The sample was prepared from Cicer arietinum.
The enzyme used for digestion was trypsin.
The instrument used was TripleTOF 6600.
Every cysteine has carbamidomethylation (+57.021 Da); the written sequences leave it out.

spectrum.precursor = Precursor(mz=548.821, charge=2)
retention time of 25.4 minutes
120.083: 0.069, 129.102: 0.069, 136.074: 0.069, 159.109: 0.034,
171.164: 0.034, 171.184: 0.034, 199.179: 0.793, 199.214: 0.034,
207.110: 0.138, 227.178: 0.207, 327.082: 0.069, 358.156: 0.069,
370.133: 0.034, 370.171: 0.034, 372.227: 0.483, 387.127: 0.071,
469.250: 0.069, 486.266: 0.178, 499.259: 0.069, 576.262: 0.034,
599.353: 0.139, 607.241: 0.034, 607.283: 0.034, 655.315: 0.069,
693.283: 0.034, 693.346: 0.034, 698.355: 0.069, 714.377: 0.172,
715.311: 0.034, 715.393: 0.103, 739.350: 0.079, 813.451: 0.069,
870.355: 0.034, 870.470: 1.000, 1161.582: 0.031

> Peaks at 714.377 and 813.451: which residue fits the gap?
The spacing comes out at 99.074. That corresponds to valine (V), residue mass 99.068.

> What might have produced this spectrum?
IIGVDINPQK
Match confidence: high, 99%
Lower-ranked matches: nothing close

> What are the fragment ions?
372.227: y3
486.266: y4
599.353: y5
714.377: y6
813.451: y7
870.470: y8
227.178: b2
129.102: y1-H2O
199.179: a2

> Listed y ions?
y3, y4, y5, y6, y7 and y8.

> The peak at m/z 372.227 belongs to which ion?
m/z 372.227, ion y3, the last 3 residues (PQK), charge 1+.

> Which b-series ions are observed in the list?
b2.